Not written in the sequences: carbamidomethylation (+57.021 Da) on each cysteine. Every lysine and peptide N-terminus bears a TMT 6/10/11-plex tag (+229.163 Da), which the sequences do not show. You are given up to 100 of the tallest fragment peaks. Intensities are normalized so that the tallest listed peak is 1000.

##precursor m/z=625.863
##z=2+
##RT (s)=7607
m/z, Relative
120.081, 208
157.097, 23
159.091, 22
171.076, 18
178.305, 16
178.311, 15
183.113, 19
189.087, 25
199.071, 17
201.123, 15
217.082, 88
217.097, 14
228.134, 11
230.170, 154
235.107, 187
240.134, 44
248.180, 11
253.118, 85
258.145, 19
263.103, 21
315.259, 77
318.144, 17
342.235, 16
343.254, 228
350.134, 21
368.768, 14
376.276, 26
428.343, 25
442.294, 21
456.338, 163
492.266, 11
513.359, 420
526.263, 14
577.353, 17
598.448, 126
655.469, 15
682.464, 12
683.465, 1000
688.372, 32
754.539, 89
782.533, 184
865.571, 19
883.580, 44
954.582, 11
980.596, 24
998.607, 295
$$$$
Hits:
1. LLGLGVTDFS 99%
Monoisotopic mass: 1249.7121 Da
Share of listed intensity explained: 90%
Bonds covered: 7 of 9
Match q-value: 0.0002
From protein: Myosin-14 (Myh14, Q6URW6)
Organism: Mus musculus
Residues the ladder does not order: L4-G5, F9-S10
Peak identities: 120.081 -> Imm-F | 157.097 -> internal GV | 183.113 -> internal VT-H2O | 189.087 -> internal TD-CO | 199.071 -> internal TD-H2O | 201.123 -> internal VT | 217.082 -> internal TD | 228.134 -> internal GLG | 230.170 -> intact tag | 235.107 -> y2-H2O | 240.134 -> internal GVT-H2O | 253.118 -> y2 | 258.145 -> internal GVT | 263.103 -> internal DF | 315.259 -> a1 | 343.254 -> b1 | 350.134 -> y3-H2O | 428.343 -> a2 | 456.338 -> b2 | 513.359 -> b3 | 655.469 -> a5 | 683.465 -> b5 | 754.539 -> a6 | 782.533 -> b6 | 865.571 -> b7-H2O | 883.580 -> b7 | 980.596 -> b8-H2O | 998.607 -> b8

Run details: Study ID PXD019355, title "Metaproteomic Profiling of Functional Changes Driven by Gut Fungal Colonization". The sample was sourced from Mus musculus. Experimental condition: material: jejunal tissue. Protease for the digest: trypsin. The spectra come from Orbitrap Fusion Lumos, and fragmentation was by HCD.